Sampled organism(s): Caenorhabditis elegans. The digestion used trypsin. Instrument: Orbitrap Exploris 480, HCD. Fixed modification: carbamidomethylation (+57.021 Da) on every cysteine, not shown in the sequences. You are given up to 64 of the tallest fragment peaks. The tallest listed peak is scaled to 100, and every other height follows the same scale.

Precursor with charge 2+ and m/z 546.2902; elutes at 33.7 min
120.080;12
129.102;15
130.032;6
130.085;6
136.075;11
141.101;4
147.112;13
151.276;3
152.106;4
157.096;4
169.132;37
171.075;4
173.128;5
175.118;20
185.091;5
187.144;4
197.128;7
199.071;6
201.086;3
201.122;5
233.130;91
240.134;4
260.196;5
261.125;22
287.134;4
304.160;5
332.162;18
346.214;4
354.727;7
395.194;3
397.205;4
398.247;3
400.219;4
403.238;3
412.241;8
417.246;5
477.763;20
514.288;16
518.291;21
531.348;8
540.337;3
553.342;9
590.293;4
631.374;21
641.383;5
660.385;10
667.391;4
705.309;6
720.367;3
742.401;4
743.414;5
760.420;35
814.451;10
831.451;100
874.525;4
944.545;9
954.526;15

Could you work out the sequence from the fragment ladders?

Precursor neutral mass is 1090.566 Da (m/z 546.2902, charge state 2+).

y ions: C-terminus first, starting mass water plus a proton (19.018):
y1 175.118: +156.100 = R
y2 304.160: +129.042 = E
y3 417.246: +113.086 = L/I
y4 518.291: +101.045 = T
y5 631.374: +113.083 = L/I
y6 760.420: +129.046 = E
y7 831.451: +71.031 = A
y8 944.545: +113.094 = L/I
Last y ion to whole peptide (MH+): 147.03 = M(+15.99)

With a proton (1.007) as the starting point, the b ladder from the N-terminus reads:
b2 261.125: +260.118 = tentatively L/I + M(+15.99), or P + Y, order unknown
b3 332.162: +71.037 = A

The spectrum matches M(ox)IAELTIER, whose calculated mass is 1090.569 Da. Caveat: nothing in these steps tells L from I.

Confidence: firm
Peak identities: y1 175.118, y2 304.160, y3 417.246, y4 518.291, y5 631.374, y6 760.420, y7 831.451, y8 944.545, b2 261.125, b3 332.162, y2-NH3 287.134, y3-NH3 400.219, y6-H2O 742.401, b2-CH4SO 197.128, b4-CH4SO 397.205, a2 233.130, p-CH4SO++ 514.288, internal AE 201.086